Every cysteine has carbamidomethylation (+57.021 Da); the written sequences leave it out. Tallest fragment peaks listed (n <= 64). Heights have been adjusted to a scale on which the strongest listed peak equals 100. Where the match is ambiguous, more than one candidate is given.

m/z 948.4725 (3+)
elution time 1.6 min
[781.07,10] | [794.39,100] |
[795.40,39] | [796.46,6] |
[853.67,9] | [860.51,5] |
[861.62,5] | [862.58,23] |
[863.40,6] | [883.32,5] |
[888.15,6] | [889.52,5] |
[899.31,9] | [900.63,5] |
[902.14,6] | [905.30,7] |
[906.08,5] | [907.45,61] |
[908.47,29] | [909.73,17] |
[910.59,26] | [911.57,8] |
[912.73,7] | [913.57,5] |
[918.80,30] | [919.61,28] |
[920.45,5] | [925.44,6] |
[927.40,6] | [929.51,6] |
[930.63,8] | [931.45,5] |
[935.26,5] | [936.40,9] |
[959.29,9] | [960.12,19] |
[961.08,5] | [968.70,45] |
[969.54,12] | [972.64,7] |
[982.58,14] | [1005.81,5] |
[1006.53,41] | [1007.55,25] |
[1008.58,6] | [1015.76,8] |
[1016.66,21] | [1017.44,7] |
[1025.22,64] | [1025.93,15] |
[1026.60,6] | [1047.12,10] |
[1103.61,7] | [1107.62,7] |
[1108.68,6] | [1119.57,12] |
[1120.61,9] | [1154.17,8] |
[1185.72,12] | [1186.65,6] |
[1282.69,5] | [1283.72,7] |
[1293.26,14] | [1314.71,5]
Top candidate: N(+0.98)TTGVGVNRPGCFAEYLVIPAFNAFK (30%); else NTTGVGVNRPGCFAEYLVIPAFNAFK picked at isotope +1 (20%); else NTTGVGVNRPGCFAEYLVIPAFN(+0.98)AFK (10%); else NTTGVGVN(+0.98)RPGCFAEYLVIPAFNAFK (10%)
Peak assignments (best match): 794.39 (y7+); 795.40 (y7+ isotope); 907.45 (y8+); 908.47 (y8+ isotope); 910.59 (b17-H2O++ or y25+++); 960.12 (b18-H2O++); 968.70 (b18++); 972.64 (y17++); 1006.53 (y9+); 1007.55 (y9+ isotope); 1016.66 (b19-H2O++); 1025.22 (b19++); 1107.62 (y19++); 1119.57 (y10+); 1120.61 (y10+ isotope); 1185.72 (y21++); 1282.69 (y11+)

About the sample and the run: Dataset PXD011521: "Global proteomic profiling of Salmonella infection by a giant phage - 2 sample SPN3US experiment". Digestion protease: trypsin. Tandem mass spectra were obtained on LTQ Orbitrap Velos. Fragment m/z values are accurate only to about 0.5.